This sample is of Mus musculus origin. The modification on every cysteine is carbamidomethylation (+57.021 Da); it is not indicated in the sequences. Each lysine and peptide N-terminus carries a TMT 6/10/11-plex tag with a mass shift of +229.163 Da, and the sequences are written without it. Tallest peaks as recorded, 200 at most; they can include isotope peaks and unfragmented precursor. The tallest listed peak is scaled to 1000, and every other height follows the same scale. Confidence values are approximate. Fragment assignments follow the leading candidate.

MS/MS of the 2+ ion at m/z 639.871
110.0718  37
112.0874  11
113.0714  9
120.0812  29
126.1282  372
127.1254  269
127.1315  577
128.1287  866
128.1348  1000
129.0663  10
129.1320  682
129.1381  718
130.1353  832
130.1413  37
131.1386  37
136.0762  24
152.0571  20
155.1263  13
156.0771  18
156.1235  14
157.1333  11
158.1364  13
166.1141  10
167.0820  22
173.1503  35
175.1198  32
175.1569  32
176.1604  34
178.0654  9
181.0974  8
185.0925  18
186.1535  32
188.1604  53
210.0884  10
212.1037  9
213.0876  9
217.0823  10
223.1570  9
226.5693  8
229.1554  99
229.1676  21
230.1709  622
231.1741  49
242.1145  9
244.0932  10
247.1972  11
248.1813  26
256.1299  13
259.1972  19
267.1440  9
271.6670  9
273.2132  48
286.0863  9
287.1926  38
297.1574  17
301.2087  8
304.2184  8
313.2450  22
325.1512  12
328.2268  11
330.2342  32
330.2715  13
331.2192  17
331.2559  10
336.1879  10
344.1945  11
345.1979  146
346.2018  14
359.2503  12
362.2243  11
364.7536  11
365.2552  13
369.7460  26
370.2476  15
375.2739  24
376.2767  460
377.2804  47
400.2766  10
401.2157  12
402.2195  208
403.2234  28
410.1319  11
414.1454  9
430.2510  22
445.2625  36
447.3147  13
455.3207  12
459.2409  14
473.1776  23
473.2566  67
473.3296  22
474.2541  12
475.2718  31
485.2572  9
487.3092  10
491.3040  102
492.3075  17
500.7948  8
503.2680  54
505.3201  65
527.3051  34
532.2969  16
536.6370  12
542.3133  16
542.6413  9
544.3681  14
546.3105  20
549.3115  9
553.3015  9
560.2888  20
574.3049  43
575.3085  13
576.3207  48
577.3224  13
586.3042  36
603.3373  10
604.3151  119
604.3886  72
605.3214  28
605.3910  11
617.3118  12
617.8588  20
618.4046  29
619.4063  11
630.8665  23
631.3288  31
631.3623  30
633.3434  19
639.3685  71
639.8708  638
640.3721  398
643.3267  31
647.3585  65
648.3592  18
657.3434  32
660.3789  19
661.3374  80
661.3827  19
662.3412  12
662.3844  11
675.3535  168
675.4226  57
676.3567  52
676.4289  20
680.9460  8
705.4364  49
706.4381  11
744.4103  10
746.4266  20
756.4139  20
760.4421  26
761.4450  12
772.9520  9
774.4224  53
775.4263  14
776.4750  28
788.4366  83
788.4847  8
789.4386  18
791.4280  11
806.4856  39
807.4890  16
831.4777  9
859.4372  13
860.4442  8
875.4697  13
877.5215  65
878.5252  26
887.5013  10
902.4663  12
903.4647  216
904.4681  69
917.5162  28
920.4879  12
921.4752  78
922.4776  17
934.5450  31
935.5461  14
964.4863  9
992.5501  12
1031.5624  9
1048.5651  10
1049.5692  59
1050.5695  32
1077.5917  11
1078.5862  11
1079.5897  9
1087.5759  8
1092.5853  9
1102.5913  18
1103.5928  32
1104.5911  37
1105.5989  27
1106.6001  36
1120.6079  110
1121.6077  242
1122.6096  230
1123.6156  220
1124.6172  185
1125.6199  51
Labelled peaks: 376.2767 y1; 473.3296 y2; 788.4847 y5; 992.5501 y7; 287.1926 b1; 903.4647 b7; 359.2503 y1-17; 455.3207 y2-18; 259.1972 a1; 875.4697 a7; 630.8665 parent-18^2; 631.3623 parent-17^2; 639.8708 parent^2; 230.1709 whole tag; 126.1282 reporter ion; 127.1254 reporter ion; 127.1315 reporter ion; 128.1287 reporter ion; 128.1348 reporter ion; 129.1320 reporter ion; 129.1381 reporter ion; 130.1353 reporter ion; 130.1413 reporter ion; 131.1386 reporter ion; 231.1741 whole tag iso1; 377.2804 y1 iso1; 640.3721 parent^2 iso1; 904.4681 b7 iso1
Assignment: GGM[+15.9949]LAMPK
Match probability: 95%
Theoretical neutral mass: 1277.7241 Da; Share of listed intensity explained: 60%; Backbone bonds with an ion: 4 of 7; From protein: Collectin-10 (Colec10, Q8CF98); Protein positions: 180-187; Protein's organism: Mus musculus; Precursor neutral mass: 1277.727 Da
Another precursor seems to contribute: TEGGSLEK/2 at m/z 639.87, with 505.3201 y2; 574.3049 b4; 618.4046 y3; 661.3374 b5; 705.4364 y4; 774.4224 b6